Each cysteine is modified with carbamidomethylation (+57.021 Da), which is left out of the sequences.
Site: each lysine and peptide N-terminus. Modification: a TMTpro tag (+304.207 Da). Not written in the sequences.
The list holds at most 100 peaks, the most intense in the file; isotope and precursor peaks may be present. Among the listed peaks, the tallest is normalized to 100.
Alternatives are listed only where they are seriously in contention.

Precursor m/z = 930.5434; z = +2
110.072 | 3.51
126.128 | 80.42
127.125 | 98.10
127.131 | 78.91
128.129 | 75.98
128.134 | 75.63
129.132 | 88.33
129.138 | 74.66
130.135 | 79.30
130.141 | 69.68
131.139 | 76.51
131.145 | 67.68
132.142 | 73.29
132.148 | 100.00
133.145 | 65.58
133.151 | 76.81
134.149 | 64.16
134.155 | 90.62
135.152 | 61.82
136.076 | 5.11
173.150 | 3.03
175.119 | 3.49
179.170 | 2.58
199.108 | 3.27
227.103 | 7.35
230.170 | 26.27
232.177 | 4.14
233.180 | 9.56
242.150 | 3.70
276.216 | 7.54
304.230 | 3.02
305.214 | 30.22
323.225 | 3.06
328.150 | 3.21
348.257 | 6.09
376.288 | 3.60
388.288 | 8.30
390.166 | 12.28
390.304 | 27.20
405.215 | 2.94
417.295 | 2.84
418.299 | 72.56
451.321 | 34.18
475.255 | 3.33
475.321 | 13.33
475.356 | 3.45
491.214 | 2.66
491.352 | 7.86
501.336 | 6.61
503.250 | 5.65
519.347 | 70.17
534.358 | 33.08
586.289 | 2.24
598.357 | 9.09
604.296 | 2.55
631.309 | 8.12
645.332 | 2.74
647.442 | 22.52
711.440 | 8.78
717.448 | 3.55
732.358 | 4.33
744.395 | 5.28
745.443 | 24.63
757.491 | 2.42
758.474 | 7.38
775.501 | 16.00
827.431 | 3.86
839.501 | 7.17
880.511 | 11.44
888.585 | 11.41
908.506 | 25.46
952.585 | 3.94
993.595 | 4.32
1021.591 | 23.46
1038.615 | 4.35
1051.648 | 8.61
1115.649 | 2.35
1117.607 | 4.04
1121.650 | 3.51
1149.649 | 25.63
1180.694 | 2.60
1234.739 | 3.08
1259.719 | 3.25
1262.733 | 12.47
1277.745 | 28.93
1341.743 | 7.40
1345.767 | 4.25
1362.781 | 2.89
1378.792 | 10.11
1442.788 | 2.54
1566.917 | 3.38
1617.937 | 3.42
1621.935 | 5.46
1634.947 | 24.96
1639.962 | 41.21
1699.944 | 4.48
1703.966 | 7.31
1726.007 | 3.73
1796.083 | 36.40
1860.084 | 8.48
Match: LTPEYLQLM(+15.99)K, 0.99
Mods: oxidation on M9; Calculated monoisotopic mass: 1859.0724 Da; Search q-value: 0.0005; Protein: Erlin-2 (ERLIN2, O94905); Species: Homo sapiens; Residues whose order the peaks leave open: P3-E4
Annotated peaks:
mz,ion
451.32,y1 +K
598.36,y2 +M(+15.99)
711.44,y3 +L
839.50,y4 +Q
952.59,y5 +L
1115.65,y6 +Y
1341.74,y8 +PE
1442.79,y9 +T
418.30,b1 +L
519.35,b2 +T
745.44,b4 +PE
908.51,b5 +Y
1021.59,b6 +L
1149.65,b7 +Q
1262.73,b8 +L
534.36,y2-64
647.44,y3-64
775.50,y4-64
888.59,y5-64
1051.65,y6-64
1180.69,y7-64
1277.75,y8-64
1378.79,y9-64
501.34,b2-18
1345.77,b9-64
390.30,a1
491.35,a2
717.45,a4
880.51,a5
993.60,a6
1121.65,a7
1234.74,a8
1860.08,p
199.11,int(TP)
227.10,int(PE)
242.15,int(LQ)
328.15,int(TPE)
390.17,int(PEY)
405.22,int(YLQ)
491.21,int(TPEY)
503.25,int(PEYL)
631.31,int(PEYLQ)
744.40,int(PEYLQL)
136.08,Imm-Y
305.21,whole tag
126.13,tag reporter
127.13,tag reporter
127.13,tag reporter
128.13,tag reporter
128.13,tag reporter
129.13,tag reporter
129.14,tag reporter
130.14,tag reporter
130.14,tag reporter
131.14,tag reporter
131.15,tag reporter
132.14,tag reporter
132.15,tag reporter
133.15,tag reporter
133.15,tag reporter
134.15,tag reporter
134.16,tag reporter
135.15,tag reporter

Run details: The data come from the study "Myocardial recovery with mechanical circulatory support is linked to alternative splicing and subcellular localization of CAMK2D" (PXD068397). Taxonomy: Homo sapiens. Digestion was done with trypsin. Instrument: Q Exactive HF-X. Processing: isotope clusters collapsed and converted to charge 1; other peaks left as measured.